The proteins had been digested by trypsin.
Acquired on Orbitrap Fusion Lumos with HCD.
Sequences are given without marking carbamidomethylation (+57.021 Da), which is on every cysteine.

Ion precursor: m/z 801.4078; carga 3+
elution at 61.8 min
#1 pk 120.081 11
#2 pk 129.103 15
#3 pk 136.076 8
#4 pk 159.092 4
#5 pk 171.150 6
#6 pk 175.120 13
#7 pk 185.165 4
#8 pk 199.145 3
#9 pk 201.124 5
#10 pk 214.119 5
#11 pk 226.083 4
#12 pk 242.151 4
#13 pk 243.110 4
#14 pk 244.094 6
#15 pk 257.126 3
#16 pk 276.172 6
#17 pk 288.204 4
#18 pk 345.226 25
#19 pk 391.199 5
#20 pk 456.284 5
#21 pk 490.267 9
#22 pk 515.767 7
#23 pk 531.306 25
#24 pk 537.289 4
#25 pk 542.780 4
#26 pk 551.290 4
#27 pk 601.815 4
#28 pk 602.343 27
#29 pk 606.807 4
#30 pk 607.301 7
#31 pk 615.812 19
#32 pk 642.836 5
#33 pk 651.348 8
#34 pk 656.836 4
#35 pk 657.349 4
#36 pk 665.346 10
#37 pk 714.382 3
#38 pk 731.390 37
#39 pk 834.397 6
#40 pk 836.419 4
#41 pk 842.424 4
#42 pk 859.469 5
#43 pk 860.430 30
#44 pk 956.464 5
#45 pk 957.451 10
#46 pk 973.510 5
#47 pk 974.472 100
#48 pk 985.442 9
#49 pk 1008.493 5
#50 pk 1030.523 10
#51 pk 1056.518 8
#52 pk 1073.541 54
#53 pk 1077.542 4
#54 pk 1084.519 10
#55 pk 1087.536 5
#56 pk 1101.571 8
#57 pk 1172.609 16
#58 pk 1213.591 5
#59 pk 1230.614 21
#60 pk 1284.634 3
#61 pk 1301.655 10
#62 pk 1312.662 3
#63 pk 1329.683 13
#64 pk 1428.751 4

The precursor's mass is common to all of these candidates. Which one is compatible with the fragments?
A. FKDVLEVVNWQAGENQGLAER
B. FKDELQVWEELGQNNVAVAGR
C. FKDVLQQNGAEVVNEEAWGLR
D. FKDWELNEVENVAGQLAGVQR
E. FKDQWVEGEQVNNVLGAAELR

C
Matched b and y fragment ions: 4 for A, 3 for B, 25 for C, 3 for D and 4 for E.

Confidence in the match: 95%
Identified fragments: 120.081 -> imm(F), 159.092 -> imm(W), 171.150 -> internal VV-CO, 175.120 -> y1, 199.145 -> internal VV, 214.119 -> internal VN, 226.083 -> internal NE-H2O, 242.151 -> internal LQ, 243.110 -> internal QN, 244.094 -> internal NE, 257.126 -> internal QQ, 276.172 -> b2, 288.204 -> y2, 345.226 -> y3, 391.199 -> b3, 456.284 -> internal KDVL, 490.267 -> b4, 515.767 -> b9++, 531.306 -> y4, 542.780 -> b10-NH3++, 551.290 -> b10++, 602.343 -> y5, 606.807 -> b11-H2O++, 607.301 -> b11-NH3++, 615.812 -> b11++, 656.836 -> b12-NH3++, 665.346 -> b12++, 714.382 -> b6-NH3, 731.390 -> y6, 836.419 -> b15++, 859.469 -> b7, 860.430 -> y7, 956.464 -> y8-H2O, 957.451 -> y8-NH3, 973.510 -> b8, 974.472 -> y8, 1056.518 -> y9-NH3, 1073.541 -> y9, 1101.571 -> b10, 1172.609 -> y10, 1213.591 -> b11-NH3, 1230.614 -> b11, 1284.634 -> y11-NH3, 1301.655 -> y11, 1312.662 -> b12-NH3, 1329.683 -> b12, 1428.751 -> b13